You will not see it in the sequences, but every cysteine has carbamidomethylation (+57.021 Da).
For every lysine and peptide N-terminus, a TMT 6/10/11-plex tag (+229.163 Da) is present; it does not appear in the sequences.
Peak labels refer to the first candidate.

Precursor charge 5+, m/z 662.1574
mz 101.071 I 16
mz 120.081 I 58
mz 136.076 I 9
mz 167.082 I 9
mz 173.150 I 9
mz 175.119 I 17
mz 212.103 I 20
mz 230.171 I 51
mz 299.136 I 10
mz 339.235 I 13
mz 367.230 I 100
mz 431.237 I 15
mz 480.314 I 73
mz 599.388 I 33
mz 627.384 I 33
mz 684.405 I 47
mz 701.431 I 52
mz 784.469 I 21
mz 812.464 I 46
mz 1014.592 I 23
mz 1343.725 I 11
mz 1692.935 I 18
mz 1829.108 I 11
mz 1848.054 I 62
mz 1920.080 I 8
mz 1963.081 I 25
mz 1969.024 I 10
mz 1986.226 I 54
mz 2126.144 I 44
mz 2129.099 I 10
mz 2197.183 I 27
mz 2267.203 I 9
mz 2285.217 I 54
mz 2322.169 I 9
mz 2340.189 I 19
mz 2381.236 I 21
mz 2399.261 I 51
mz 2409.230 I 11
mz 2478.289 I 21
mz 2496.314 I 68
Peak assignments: 175.119 y1; 431.237 y4; 1014.592 y7; 1343.725 y10; 1848.054 y12; 1963.081 y13; 2126.144 y14; 2197.183 y15; 367.230 b1; 480.314 b2; 627.384 b3; 684.405 b4; 812.464 b5; 2267.203 y16-NH3; 2381.236 y17-NH3; 2478.289 y18-NH3; 339.235 a1; 599.388 a3; 784.469 a5; 212.103 internal-PN; 299.136 internal-PNS; 101.071 Imm-Q; 120.081 Imm-F; 136.076 Imm-Y; 230.171 intact tag
Possible identities:
1) HLFGQPNSAYDFKTNNPKEAGQR (0.99)
Modifications: only the fixed ones | Intensity explained: 67% | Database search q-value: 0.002 | Source protein: Structural maintenance of chromosomes protein 2 (SMC2, O95347) | Protein positions: 946-968 | Neutral mass: 3305.751 Da | Stretches of unproven order: P6-S8, F12-K13, T14-N16, P17-E19, A20-Q22

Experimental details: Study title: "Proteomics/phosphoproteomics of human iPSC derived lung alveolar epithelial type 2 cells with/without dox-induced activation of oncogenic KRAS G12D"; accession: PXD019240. Organism: Homo sapiens. The protease used was trypsin. Measured on Q Exactive HF-X. Charge deconvolution was applied to those fragments whose charge was readable.